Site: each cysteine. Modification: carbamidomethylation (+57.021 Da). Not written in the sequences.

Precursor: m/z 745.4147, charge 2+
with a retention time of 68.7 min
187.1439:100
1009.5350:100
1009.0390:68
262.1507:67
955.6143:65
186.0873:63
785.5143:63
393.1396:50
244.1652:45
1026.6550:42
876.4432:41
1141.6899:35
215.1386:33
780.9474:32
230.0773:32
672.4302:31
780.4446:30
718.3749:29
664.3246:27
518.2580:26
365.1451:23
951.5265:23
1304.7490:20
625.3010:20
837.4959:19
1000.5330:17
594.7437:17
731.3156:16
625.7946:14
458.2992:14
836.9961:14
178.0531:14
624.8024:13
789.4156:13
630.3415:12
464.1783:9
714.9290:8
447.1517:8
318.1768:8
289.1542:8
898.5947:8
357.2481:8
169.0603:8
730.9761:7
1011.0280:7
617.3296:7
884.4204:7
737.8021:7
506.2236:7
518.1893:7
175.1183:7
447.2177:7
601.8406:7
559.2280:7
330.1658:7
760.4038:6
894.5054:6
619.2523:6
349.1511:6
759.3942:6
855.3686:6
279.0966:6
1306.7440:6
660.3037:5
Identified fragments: 244.17 (y2), 357.25 (y3), 458.30 (y4), 672.43 (y6), 785.51 (y7), 898.59 (y8), 955.61 (y9), 1026.66 (y10), 1141.69 (y11), 1304.75 (y12), 186.09 (b2), 349.15 (b3), 464.18 (b4), 169.06 (b2-NH3), 447.15 (b4-NH3), 518.19 (b5-NH3), 393.14 (int. NYD)
Interpretation: ANYDAGILTLTLPK, 99%
Modified residues: none | Monoisotopic mass: 1488.8188 Da | Cleavages seen: 10 of 13 | Organism: Synechocystis sp. | Observed mass: 1488.815 Da

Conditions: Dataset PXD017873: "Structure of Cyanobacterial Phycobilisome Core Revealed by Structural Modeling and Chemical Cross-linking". Sample source (organism): Synechocystis sp. PCC 6803 substr. GT-S. The study aims to model the structure of the cyanobacterial phycobilisome core and its coupling to the photosystems. Isolated phycobilisome core preparations were cross-linked with an isotope-coded cross-linker, and the cross-links were identified by mass spectrometry. The cross-link restraints were combined with homology modeling. The sample: treatment: BS3 chemical cross-linking. The enzyme used for digestion was trypsin. Instrument for these spectra: Q Exactive HF.